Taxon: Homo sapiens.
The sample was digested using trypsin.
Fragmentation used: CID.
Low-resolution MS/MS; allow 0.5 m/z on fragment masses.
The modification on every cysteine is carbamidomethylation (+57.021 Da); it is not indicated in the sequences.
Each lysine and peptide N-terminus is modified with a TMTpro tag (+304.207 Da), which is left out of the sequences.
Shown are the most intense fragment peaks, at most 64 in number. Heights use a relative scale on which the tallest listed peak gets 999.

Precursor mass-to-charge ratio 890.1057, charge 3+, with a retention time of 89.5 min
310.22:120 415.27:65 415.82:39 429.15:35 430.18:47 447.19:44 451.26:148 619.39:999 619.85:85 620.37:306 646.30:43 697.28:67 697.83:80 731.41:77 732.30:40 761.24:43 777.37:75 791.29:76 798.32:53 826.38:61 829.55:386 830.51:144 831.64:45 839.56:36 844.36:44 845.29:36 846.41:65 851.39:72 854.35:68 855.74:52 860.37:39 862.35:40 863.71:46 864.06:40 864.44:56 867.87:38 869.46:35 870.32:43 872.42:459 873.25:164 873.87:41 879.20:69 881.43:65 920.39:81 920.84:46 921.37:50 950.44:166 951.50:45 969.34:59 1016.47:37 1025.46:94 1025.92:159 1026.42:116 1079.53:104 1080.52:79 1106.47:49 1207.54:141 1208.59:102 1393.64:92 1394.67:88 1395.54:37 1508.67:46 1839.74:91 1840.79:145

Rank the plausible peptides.
AADCEVEQWDSDEPIPAK - confident, 99%

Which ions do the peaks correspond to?
310.22 is y3++; 415.27 is y5++; 447.19 is b2+; 451.26 is y1+; 619.39 is y3+; 697.28 is b9++; 731.41 is y10++; 798.32 is b11++; 829.55 is y5+; 830.51 is y5+ 13C; 851.39 is b5+; 860.37 is y12++; 920.39 is b13++; 950.44 is b6+; 951.50 is b6+ 13C; 1016.47 is b15-H2O++; 1025.92 is b15++; 1079.53 is b7+; 1080.52 is b7+ 13C; 1207.54 is b8+; 1208.59 is b8+ 13C; 1393.64 is b9+; 1394.67 is b9+ 13C; 1508.67 is b10+; 1839.74 is b13+